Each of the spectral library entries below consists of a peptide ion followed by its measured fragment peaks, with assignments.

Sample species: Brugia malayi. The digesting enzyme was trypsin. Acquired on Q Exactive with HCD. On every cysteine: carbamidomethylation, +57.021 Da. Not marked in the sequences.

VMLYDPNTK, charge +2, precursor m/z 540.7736
BEGIN PEAKS
101.071=0.12
102.055=0.06
104.053=0.20 immonium M
110.071=0.14
110.096=0.18
120.081=0.32
129.066=0.07
129.102=0.24 y1-H2O+
130.086=0.11 y1-NH3+
136.075=0.35 immonium Y
141.101=0.05
143.117=0.04
145.096=0.12
147.112=0.15 y1+
152.070=0.04
155.081=0.05
155.117=1.00
158.099=0.08
159.091=0.05
166.086=0.08
167.081=0.10
171.076=0.07
172.115=0.05
173.091=0.07
175.118=0.10
183.112=0.05
184.107=0.06 int(PN-CO)
185.091=0.05 int(DP-CO)
187.107=0.26
187.143=0.12
195.076=0.07
201.123=0.06
203.120=0.89 a2+
212.102=0.27 int(PN)
213.086=0.04 int(DP)
215.138=0.04
216.097=0.05 int(NT)
217.136=0.14
226.118=0.07
227.138=0.07
229.117=0.05
230.149=0.09 y2-H2O+
231.115=0.38 b2+
248.159=0.23 y2+
249.159=0.09
255.133=0.05
262.139=0.05
288.117=0.05
310.138=0.06
313.149=0.11 int(PNT)
344.195=0.04 b3+
345.176=0.08 y3-NH3+
362.202=0.08 y3+
441.243=0.10 y4-H2O+
442.227=0.08 y4-NH3+
456.262=0.07
459.254=0.76 y4+
497.280=0.04
499.285=0.07
574.281=0.11 y5+
737.343=0.28 y6+
850.426=0.50 y7+
908.424=0.05
981.466=0.06 y8+
END PEAKS
Reliability: 0.99

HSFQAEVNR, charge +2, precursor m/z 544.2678
BEGIN PEAKS
101.071=0.04 immonium Q
110.071=1.00 immonium H
112.087=0.01 immonium R-NH3
115.086=0.01
120.080=0.06 immonium F
126.091=0.02
129.102=0.50
130.049=0.02
130.086=0.25
130.097=0.01
139.774=0.01
145.097=0.10
147.112=0.38
152.081=0.09
155.081=0.05
173.092=0.12
175.118=0.06 y1+
179.092=0.05
180.076=0.04
183.112=0.02
185.128=0.03
187.107=0.02
195.086=0.02
197.102=0.06 a2+
197.128=0.12
204.098=0.02
204.134=0.02
207.087=0.03 b2-H2O+
207.112=0.02
212.138=0.05
213.122=0.02
225.097=0.17 b2+
225.122=0.04
228.134=0.02
230.112=0.03
230.149=0.12
248.160=0.28
268.164=0.07
272.134=0.02 y2-NH3+
276.133=0.02
283.175=0.02
289.160=0.02 y2+
296.159=0.08
319.196=0.09
324.144=0.06
329.144=0.02 int(QAE)
332.099=0.02
336.144=0.03
361.759=0.01
379.194=0.05
388.228=0.03 y3+
397.206=0.06
525.301=0.02
526.303=0.05
535.260=0.22 parent-H2O++
537.308=0.01
588.308=0.03 y5+
640.818=0.02
716.366=0.07 y6+
856.426=0.01
863.433=0.17 y7+
932.451=0.02 y8-H2O+
950.464=0.17 y8+
960.448=0.02
END PEAKS
Reliability: 0.99